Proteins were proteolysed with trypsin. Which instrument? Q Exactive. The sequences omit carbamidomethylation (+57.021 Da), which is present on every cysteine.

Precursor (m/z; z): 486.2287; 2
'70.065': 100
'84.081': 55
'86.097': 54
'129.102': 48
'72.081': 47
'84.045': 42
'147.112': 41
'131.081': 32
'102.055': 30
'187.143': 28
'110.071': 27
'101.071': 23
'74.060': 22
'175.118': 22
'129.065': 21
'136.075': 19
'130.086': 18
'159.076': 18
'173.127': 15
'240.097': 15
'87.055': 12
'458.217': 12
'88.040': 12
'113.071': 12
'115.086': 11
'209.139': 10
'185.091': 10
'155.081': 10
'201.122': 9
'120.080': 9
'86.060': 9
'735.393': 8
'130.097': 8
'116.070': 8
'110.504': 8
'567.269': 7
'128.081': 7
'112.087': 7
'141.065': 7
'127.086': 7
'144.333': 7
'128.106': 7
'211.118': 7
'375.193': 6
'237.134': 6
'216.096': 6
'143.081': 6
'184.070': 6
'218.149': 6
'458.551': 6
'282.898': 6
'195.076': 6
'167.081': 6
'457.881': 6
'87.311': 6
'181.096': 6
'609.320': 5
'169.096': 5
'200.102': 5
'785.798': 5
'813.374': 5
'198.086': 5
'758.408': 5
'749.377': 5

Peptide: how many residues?
A total of 9 residues.

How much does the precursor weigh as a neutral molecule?
970.443 Da = 2 × (m/z − 1.00728).

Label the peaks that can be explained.
y(1) 147.11, y(5) 609.32, y(7) 813.37, b(2) 159.08, b(3) 216.10, y(1)-18 129.10, y(1)-17 130.09, y(7)-64 749.38, b(2)-18 141.07, b(3)-18 198.09, a(2) 131.08, Imm-V 72.08, Imm-T 74.06, Imm-E-18 84.05, Imm-K-17 84.08, Imm-E 102.06, Imm-Y 136.08

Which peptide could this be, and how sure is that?
GTGM[Oxidation]EYAVK (99%)